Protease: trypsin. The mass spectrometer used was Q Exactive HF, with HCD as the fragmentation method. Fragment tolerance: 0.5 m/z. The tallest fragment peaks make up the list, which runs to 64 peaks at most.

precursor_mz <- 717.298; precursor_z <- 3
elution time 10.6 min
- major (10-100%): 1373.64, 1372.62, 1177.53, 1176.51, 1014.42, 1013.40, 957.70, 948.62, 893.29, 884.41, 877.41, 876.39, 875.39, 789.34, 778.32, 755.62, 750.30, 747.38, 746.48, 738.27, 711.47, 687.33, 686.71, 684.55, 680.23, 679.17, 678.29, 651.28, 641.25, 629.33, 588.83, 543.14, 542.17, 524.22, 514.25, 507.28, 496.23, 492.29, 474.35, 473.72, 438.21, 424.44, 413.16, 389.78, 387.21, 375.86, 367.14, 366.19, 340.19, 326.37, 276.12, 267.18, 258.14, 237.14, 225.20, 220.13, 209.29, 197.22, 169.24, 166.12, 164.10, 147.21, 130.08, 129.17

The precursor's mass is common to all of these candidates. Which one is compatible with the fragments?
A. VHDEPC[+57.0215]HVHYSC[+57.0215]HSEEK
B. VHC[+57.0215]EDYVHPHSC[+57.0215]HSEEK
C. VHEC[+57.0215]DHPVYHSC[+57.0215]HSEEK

Option C, VHEC[+57.0215]DHPVYHSC[+57.0215]HSEEK. b and y ions matched to peaks: 13 for A, 14 for B and 22 for C.

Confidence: 0.99
Identified fragments:
y1-H2O 129.17
y1 147.21
a2 209.29
b2 237.14
y2-H2O 258.14
y2 276.12
b3 366.19
y3-H2O 387.21
b6++ 389.78
b7++ 438.21
y4 492.29
y8++ 507.28
y13+++ 542.17
y9++ 588.83
y5 629.33
b5 641.25
y16+++ 684.55
y11++ 686.71
precursor-H2O+++ 711.47
y12-H2O++ 746.48
a6 750.30
y12++ 755.62
b6 778.32
y6 789.34
b7 875.39
y7 876.39
y7 M+1 877.41
y14++ 893.29
y15++ 957.70
y8 1013.40
y8 M+1 1014.42
y9 1176.51
y9 M+1 1177.53
y11 1372.62
y11 M+1 1373.64